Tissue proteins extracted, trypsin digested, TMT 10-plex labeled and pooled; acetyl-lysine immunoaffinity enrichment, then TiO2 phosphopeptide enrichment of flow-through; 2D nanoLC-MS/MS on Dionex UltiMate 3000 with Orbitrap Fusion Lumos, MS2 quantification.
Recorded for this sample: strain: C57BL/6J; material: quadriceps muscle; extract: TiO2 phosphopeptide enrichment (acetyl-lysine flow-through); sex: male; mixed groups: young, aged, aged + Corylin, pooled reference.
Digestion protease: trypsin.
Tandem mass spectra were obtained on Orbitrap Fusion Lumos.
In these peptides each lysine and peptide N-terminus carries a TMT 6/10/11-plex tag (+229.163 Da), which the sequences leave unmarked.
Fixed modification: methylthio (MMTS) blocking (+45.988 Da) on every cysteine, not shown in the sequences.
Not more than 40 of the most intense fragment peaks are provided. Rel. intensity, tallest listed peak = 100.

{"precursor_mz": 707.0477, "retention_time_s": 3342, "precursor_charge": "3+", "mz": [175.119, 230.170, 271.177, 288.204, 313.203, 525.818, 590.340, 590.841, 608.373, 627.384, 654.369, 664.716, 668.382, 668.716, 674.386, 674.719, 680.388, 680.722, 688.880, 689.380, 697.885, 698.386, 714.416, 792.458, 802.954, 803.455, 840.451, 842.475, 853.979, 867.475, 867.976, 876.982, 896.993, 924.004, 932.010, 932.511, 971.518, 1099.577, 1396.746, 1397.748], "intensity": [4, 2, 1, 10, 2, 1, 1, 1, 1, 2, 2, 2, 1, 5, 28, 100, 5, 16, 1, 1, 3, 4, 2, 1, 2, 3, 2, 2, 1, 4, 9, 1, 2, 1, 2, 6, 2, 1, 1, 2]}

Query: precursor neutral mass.
Using (m/z − 1.00728) × 3, the mass is 2118.121 Da.

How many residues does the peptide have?
16 residues long.

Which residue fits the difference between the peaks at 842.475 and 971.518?
The spacing comes out at 129.043. That corresponds to glutamate (E), residue mass 129.043.

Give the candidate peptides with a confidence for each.
LGS(+79.97)RPSIQEQSPLELR, probability 90%

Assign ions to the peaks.
y1	175.119
tag ion	230.170
y2-NH3	271.177
y2	288.204
b4-H3PO4^2	313.203
b8-H3PO4^2	525.818
b9-H3PO4^2	590.340
b9-H3PO4^2 M+1	590.841
y5	627.384
b10-H3PO4^2	654.369
precursor-H3PO4^3	674.386
b11-H3PO4^2	697.885
b11-H3PO4^2 M+1	698.386
y6	714.416
b13-H3PO4^2	802.954
b13-H3PO4^2 M+1	803.455
y7	842.475
b14-H3PO4^2	867.475
b14-H3PO4^2 M+1	867.976
y8	971.518
y9	1099.577
y12	1396.746
y12 M+1	1397.748

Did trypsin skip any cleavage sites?
It has none.

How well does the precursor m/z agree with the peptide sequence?
Expected m/z 707.0419; deviation +8.3 ppm.

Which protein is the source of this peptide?
Xin actin-binding repeat-containing protein 1 (Xirp1, O70373), residues 203 to 218.

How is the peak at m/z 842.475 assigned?
The peak at m/z 842.475 is assigned to y7, which represents the last 7 residues (QSPLELR), charge 1+.